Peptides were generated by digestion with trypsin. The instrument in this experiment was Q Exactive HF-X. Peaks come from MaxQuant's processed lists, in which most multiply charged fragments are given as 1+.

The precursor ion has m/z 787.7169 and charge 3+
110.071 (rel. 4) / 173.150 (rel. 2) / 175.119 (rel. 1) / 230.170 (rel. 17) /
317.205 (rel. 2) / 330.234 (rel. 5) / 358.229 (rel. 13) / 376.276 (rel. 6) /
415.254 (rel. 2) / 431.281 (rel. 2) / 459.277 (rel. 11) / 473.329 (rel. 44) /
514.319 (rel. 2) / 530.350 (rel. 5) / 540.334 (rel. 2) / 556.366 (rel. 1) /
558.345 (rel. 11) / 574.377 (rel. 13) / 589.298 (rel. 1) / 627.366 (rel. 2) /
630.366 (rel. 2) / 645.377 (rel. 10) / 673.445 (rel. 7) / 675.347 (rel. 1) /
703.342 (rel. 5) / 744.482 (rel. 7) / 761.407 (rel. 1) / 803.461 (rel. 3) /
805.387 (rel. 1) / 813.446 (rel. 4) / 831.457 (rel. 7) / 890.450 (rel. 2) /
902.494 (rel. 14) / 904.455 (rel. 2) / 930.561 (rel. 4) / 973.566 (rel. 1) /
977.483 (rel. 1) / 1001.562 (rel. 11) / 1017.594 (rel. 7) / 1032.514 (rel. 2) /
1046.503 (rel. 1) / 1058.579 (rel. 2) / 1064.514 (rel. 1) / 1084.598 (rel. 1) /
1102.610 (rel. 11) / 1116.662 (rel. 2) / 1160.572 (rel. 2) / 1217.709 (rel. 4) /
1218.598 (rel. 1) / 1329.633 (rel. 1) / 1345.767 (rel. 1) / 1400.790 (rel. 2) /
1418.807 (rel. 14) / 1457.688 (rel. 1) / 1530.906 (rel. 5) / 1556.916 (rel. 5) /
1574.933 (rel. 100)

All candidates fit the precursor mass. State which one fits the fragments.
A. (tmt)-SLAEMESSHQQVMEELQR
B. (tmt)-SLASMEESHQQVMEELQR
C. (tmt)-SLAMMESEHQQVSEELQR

Select A ((tmt)-SLAEMESSHQQVMEELQR).

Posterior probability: 99%
Interpreted peaks: 473.329 -> a3+ | 230.170 -> cleaved tag | 110.071 -> imm H | 630.366 -> b4+ | 317.205 -> b1+ | 1032.514 -> y8+ | 1160.572 -> y9+ | 904.455 -> y7+ | 890.450 -> b6+ | 805.387 -> y6+ | 1046.503 -> b8-H2O+ | 1064.514 -> b8+ | 175.119 -> y1+ | 1329.633 -> b10+ | 1457.688 -> b11+ | 761.407 -> b5+ | 977.483 -> b7+